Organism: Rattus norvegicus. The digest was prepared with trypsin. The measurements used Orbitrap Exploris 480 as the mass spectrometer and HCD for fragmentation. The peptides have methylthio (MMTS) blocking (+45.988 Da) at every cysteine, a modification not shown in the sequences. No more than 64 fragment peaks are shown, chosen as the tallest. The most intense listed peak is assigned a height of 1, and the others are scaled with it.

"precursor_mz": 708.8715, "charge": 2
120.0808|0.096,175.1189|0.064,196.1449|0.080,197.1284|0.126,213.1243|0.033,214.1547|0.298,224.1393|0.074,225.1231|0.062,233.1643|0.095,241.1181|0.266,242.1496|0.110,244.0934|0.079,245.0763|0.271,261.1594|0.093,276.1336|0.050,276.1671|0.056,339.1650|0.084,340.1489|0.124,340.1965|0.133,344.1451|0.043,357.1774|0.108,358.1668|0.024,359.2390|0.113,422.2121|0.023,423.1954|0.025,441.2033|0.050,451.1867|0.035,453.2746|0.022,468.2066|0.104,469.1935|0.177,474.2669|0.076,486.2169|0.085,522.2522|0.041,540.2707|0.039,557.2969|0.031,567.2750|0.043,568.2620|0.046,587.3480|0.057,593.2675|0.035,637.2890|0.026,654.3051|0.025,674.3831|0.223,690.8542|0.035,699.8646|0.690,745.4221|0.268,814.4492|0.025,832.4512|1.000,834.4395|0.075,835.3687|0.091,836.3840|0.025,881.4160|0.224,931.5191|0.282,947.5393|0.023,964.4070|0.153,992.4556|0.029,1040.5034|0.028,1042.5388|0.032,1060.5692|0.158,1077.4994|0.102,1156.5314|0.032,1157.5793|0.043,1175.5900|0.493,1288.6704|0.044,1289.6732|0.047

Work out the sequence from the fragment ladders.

At charge 2+, a precursor m/z of 708.8715 gives a neutral mass of 1415.728 Da.

From the C-terminus, the y series, with water plus one proton (19.018) as its origin:
y1 175.1189: +156.1011 = R
y3 359.2390: +184.1201 = a gap that could be A + L/I
y4 474.2669: +115.0279 = D
y5 587.3480: +113.0811 = L/I
y6 674.3831: +87.0351 = S
y7 745.4221: +71.0390 = A
y8 832.4512: +87.0291 = S
y9 931.5191: +99.0679 = V
y10 1060.5692: +129.0501 = E
y11 1175.5900: +115.0208 = D
y12 1288.6704: +113.0804 = L/I
Last y -> MH+ (whole peptide): 128.07 = Q

b series, read from the N-terminus, starting from a proton (1.007):
b2 242.1496: +241.1423 = a gap that could be L/I + Q
b3 357.1774: +115.0278 = D
b4 486.2169: +129.0395 = E

Result: QLDEVSASLD{184.1201}R, incomplete where a mass is shown. Read L as L or I.

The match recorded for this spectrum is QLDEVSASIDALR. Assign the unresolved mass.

184.1201 Da is AL, whose residues add up to 184.121.
The peptide's calculated mass is 1415.726 Da.

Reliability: 99%
Fragment annotation: 832.4512 y8, 699.8646 prec-H2O^2, 1175.5900 y11, 214.1547 a2, 931.5191 y9, 245.0763 internal DE, 745.4221 y7, 674.3831 y6, 469.1935 b4-NH3, 1060.5692 y10, 340.1489 b3-NH3, 359.2390 y3, 242.1496 b2, 357.1774 b3, 468.2066 b4-H2O, 486.2169 b4, 339.1650 b3-H2O, 474.2669 y4, 224.1393 b2-H2O, 175.1189 y1, 225.1231 b2-NH3, 587.3480 y5, 1289.6732 y12 13C, 568.2620 b5-NH3, 1288.6704 y12, 1157.5793 y11-H2O, 344.1451 internal DEV, 567.2750 b5-H2O, 654.3051 b6-H2O, 814.4492 y8-H2O